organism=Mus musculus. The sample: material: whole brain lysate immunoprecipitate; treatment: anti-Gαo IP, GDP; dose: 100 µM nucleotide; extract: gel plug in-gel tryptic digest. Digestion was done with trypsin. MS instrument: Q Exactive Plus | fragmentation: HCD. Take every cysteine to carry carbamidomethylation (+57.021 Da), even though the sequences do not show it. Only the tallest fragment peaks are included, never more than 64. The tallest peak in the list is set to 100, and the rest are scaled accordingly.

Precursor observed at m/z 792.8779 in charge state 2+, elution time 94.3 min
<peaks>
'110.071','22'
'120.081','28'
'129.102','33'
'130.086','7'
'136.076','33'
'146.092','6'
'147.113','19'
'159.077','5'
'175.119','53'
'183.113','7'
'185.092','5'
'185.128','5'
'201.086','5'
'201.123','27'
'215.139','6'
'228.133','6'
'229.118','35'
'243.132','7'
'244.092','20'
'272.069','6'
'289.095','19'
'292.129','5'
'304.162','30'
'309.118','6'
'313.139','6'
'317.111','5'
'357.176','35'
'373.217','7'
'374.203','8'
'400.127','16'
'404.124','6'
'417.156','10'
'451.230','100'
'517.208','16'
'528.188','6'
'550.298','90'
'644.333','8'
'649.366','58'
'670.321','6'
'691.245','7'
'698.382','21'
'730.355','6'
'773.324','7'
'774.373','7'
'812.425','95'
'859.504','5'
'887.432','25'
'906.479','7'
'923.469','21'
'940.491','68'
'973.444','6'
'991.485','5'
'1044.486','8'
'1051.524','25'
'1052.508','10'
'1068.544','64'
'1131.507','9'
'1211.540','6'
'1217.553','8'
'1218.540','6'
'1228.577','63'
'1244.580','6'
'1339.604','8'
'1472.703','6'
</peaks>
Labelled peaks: 175.119 [y1], 304.162 [y2], 451.230 [y3], 550.298 [y4], 649.366 [y5], 812.425 [y6], 940.491 [y7], 1068.544 [y8], 1228.577 [y9], 229.118 [b2], 357.176 [b3], 517.208 [b4], 773.324 [b6], 923.469 [y7-NH3], 1051.524 [y8-NH3], 1211.540 [y9-NH3], 1339.604 [y10-NH3], 201.123 [a2], 244.092 [int(DQ)], 289.095 [int(QC)], 292.129 [int(QY)], 404.124 [int(DQC)], 417.156 [int(QCQ)], 120.081 [immonium F], 136.076 [immonium Y]
Top hit: LDQCQQYVVFER
Certainty: near certain
PTMs: only the fixed ones
Elemental formula: C69H105N19O22S
Calculated monoisotopic mass: 1583.7402 Da
Mass error: +0.6 ppm
Intensity explained: 72%
Cleavages seen: 10 of 11
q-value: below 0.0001
Neutral mass: 1583.741 Da